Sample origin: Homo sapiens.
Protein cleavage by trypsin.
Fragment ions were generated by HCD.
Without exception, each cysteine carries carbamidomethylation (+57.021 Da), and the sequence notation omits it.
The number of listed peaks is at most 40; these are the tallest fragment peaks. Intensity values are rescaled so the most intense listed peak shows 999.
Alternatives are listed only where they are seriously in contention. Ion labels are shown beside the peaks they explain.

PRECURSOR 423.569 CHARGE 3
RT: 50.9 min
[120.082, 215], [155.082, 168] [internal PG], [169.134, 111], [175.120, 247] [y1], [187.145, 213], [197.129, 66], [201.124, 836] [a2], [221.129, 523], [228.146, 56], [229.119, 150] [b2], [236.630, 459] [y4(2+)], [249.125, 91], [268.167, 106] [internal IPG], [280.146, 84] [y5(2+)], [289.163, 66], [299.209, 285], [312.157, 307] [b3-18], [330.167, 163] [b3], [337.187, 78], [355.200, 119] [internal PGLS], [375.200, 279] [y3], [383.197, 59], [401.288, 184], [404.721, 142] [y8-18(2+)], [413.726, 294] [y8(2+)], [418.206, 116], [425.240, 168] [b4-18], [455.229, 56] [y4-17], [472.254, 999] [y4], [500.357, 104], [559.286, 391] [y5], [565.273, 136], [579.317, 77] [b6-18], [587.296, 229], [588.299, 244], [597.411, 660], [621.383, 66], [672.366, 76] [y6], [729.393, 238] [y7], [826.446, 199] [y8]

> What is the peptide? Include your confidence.
DLTIPGLSPAER
ID confidence: 99%

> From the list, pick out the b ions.
b2 and b3.

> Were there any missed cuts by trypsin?
It has none.

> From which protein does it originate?
Acyl-CoA dehydrogenase family member 11 (ACAD11, Q709F0), residues 131 to 142.